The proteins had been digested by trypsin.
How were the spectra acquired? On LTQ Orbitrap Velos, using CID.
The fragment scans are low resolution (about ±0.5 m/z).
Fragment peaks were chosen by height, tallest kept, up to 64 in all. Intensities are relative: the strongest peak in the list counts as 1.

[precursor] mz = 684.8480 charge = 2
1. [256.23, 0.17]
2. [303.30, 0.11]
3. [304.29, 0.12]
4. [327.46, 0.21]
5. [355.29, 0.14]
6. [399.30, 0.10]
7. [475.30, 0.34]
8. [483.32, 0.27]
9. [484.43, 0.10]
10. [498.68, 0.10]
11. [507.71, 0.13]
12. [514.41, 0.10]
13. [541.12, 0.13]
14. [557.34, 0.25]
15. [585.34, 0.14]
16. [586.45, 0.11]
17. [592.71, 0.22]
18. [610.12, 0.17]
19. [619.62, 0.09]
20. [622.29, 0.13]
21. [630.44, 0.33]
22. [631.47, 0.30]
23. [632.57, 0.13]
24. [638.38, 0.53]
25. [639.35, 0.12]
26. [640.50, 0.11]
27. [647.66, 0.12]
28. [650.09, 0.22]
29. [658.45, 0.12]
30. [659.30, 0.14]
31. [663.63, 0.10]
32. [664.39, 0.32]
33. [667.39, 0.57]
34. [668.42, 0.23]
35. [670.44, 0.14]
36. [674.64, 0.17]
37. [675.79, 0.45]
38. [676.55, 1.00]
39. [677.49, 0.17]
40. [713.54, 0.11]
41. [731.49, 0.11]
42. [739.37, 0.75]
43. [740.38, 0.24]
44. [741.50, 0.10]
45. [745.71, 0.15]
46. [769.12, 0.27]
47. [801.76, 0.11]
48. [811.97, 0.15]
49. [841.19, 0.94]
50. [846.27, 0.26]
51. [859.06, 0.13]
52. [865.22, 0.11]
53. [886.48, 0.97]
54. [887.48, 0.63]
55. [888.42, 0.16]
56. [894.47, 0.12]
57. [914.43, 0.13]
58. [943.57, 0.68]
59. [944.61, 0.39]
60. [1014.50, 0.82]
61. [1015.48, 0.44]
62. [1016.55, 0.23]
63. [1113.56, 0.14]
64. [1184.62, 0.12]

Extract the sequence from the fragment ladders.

The precursor, m/z 684.8480 with charge state 2+, has neutral mass 1367.681 Da.

y ladder (C-terminus first), start = water + proton (19.018):
y2 303.30: +284.28 = maybe F + H, or H + M(+15.99), or K/Q + R; order not shown
y3 475.30: +172.00 = D(+57.02)
y4 638.38: +163.08 = Y
y5 739.37: +100.99 = T
y6 886.48: +147.11 = F
y7 1014.50: +128.02 = K/Q
y8 1113.56: +99.06 = V
y9 1184.62: +71.06 = A
From the final y ion to the whole peptide (MH+): 184.07 = maybe A + L/I, or P + S; order not shown

The b ladder begins at 1.007 (a proton) and is read from the N-terminus:
b? 256.23: +255.22 = maybe R + V; order not shown
b? 355.29: +99.06 = V
b? 483.32: +128.03 = K/Q
b? 630.44: +147.12 = F
b? 731.49: +101.05 = T
b? 894.47: +162.98 = Y
From the last b ion to the whole peptide (MH+, less water): 456.21 = a gap that this step does not resolve

So far the sequence reads [184.07]AV(K/Q)FTYD[Carbamidomethyl][284.28], with masses in place of the unread parts.

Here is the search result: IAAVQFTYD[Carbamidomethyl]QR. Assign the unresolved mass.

184.07 = IA (calculated 184.121)
284.28 = QR (calculated 284.160)
Total: 1367.683 Da calculated, 1367.681 Da from the precursor.

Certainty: 0.90
Interpreted peaks:
- 256.23: b3
- 303.30: y2
- 355.29: b4
- 475.30: y3
- 483.32: b5
- 484.43: b5 M+1
- 557.34: y8++
- 630.44: b6
- 638.38: y4
- 639.35: y4 M+1
- 675.79: prec-H2O++
- 713.54: b7-H2O
- 731.49: b7
- 739.37: y5
- 740.38: y5 M+1
- 886.48: y6
- 887.48: y6 M+1
- 894.47: b8
- 1014.50: y7
- 1015.48: y7 M+1
- 1113.56: y8
- 1184.62: y9